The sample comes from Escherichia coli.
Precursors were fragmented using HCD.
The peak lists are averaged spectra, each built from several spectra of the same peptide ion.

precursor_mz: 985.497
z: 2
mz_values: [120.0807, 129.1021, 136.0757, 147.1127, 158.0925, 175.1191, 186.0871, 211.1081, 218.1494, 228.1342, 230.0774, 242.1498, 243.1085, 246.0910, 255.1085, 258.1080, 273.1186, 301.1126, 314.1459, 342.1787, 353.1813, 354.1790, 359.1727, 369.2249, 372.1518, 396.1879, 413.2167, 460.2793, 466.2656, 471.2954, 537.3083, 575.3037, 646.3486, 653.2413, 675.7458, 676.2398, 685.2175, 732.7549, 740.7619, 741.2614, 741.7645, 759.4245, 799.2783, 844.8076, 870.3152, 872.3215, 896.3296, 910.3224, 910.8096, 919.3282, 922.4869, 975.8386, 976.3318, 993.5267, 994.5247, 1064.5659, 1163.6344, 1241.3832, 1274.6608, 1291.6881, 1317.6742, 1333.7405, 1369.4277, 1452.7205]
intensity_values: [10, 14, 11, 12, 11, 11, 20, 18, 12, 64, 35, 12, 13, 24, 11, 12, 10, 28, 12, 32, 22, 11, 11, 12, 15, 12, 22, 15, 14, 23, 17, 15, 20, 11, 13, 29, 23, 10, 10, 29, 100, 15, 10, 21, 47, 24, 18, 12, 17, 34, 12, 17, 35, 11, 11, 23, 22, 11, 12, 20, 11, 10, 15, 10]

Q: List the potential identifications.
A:
1) VQNAS[+15.9949]YQVAAYLADEIAK (99%)

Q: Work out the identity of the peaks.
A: y1 at 147.11, y2 at 218.15, y4 at 460.28, y5 at 575.30, y6 at 646.35, y7 at 759.42, y8 at 922.49, y9 at 993.53, y10 at 1064.57, y11 at 1163.63, y12 at 1291.69, b2 at 228.13, b3 at 342.18, b4 at 413.22, y1-H2O at 129.10, y12-NH3 at 1274.66, b2-NH3 at 211.11, b4-NH3 at 396.19, int. VAA at 242.15, int. QNA at 314.15, Imm-Y at 136.08, y9 isotope at 994.52

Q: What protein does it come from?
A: Glutamate decarboxylase alpha (gadA, P69908), residues 342 to 359; it is shared, with other genes numbering 1.

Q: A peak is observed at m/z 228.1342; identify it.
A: What appears at m/z 228.1342 is b2, namely the first 2 residues (VQ), charge 1+.